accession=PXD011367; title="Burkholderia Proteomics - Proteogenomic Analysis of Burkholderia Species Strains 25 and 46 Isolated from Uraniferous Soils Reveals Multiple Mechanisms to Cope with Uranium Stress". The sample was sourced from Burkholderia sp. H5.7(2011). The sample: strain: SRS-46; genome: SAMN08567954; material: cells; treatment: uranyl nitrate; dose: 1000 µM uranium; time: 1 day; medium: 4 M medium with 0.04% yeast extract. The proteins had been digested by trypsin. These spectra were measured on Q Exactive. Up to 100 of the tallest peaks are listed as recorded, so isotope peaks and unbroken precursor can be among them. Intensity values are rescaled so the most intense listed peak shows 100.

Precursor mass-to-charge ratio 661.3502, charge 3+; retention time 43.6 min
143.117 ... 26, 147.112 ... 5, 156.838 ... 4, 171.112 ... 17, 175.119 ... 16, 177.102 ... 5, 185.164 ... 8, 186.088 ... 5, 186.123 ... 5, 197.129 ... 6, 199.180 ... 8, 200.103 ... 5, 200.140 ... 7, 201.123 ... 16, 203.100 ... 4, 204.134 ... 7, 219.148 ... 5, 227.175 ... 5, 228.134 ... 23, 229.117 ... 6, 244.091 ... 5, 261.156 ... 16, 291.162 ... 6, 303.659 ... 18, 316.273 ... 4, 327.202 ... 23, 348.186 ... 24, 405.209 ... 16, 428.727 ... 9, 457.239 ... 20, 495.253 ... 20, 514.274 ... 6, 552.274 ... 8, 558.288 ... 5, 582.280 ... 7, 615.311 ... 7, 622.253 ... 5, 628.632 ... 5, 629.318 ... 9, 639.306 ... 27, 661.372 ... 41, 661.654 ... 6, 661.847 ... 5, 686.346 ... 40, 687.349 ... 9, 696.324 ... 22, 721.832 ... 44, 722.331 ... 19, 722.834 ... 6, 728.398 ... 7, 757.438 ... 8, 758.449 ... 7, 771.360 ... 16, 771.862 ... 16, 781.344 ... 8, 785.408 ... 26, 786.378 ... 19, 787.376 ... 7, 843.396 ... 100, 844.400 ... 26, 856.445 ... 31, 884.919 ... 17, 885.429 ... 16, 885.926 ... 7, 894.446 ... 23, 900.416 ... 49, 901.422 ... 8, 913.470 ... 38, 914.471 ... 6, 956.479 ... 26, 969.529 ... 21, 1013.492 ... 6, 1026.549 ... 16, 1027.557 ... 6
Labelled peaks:
| m/z | ion |
|---|---|
| 147.112 | y1 |
| 204.134 | y2 |
| 291.162 | y3 |
| 348.186 | y4 |
| 495.253 | y5 |
| 582.280 | y6 |
| 639.306 | y7 |
| 786.378 | y8 |
| 843.396 | y9 |
| 956.479 | y10 |
| 228.134 | b2 |
| 615.311 | b6 |
| 686.346 | b7 |
| 785.408 | b8 |
| 913.470 | b9 |
| 457.239 | b9^2 |
| 1026.549 | b10 |
| 186.123 | y2-H2O |
| 200.140 | a2 |
| 143.117 | internal AV-CO |
| 171.112 | internal AV |
| 199.180 | internal LI-CO |
| 227.175 | internal LI |
| 244.091 | internal GDA |
| 687.349 | b7 M+1 |
| 787.376 | y8 M+1 |
| 844.400 | y9 M+1 |
| 914.471 | b9 M+1 |
| 1027.557 | b10 M+1 |
Peptide call: [Carbamidomethyl]-AVSKGDAVQLIGFGSFGSGK
Chance of being right: 0.40
Other candidates: AVSKGD[Carbamidomethyl]AVQLIGFGSFGSGK (0.20); AVSK[Carbamidomethyl]GDAVQLIGFGSFGSGK (0.05)
Same sequence; the site is what is uncertain.
Neutral mass: 1981.029 Da